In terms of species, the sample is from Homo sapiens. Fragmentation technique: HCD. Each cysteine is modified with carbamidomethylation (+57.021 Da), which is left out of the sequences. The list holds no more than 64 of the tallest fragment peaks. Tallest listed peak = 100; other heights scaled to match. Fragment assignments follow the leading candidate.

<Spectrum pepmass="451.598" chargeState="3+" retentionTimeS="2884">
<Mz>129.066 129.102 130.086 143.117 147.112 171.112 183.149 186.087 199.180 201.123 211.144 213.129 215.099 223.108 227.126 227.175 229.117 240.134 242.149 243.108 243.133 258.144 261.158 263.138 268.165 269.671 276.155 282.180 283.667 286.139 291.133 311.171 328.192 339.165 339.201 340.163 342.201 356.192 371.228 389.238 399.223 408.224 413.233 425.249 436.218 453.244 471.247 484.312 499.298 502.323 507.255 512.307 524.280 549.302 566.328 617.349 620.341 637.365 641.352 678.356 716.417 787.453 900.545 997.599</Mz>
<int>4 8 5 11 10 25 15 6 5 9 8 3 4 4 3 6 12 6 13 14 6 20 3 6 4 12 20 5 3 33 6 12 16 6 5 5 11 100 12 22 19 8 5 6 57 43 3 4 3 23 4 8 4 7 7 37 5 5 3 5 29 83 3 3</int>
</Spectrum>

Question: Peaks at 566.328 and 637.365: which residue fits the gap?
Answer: Spacing 71.037 -> alanine (A), residue mass 71.037.

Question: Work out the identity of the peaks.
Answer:
| m/z | ion |
|---|---|
| 356.192 | b4 |
| 787.453 | y7 |
| 436.218 | b5-NH3 |
| 453.244 | b5 |
| 617.349 | y5 |
| 286.139 | int AVD |
| 716.417 | y6 |
| 171.112 | b2 |
| 502.323 | y4 |
| 389.238 | y3 |
| 276.155 | y2 |
| 258.144 | y2-H2O |
| 399.223 | int LAVD |
| 183.149 | int PL-CO |
| 243.108 | int GAN |
| 242.149 | b3 |
| 229.117 | int DL |
| 371.228 | y3-H2O |
| 143.117 | a2 |
| 342.201 | int DLL |
| 147.112 | y1 |
| 201.123 | int DL-CO |
| 129.102 | y1-H2O |
| 211.144 | int PL |
| 566.328 | b6 |
| 549.302 | b6-NH3 |
| 425.249 | a5 |
| 186.087 | int AN |
| 243.133 | int LE |
| 227.175 | int LL |
| 339.165 | b4-NH3 |
| 282.180 | int PLA |
| 340.163 | int GANP |
| 199.180 | int LL-CO |
| 637.365 | b7 |
| 130.086 | y1-NH3 |
| 484.312 | y4-H2O |
| 129.066 | int GA |
| 997.599 | y9 |
| 900.545 | y8 |
| 499.298 | y9²⁺ |
| 471.247 | int DLLE |

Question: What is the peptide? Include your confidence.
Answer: IGANPLAVDLLEK (secure, 99%)

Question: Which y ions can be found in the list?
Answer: y1, y2, y3, y4, y5, y6, y7, y8 and y9.

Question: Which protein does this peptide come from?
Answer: Mitogen-activated protein kinase 14 (MAPK14, Q16539), residues 275 to 287.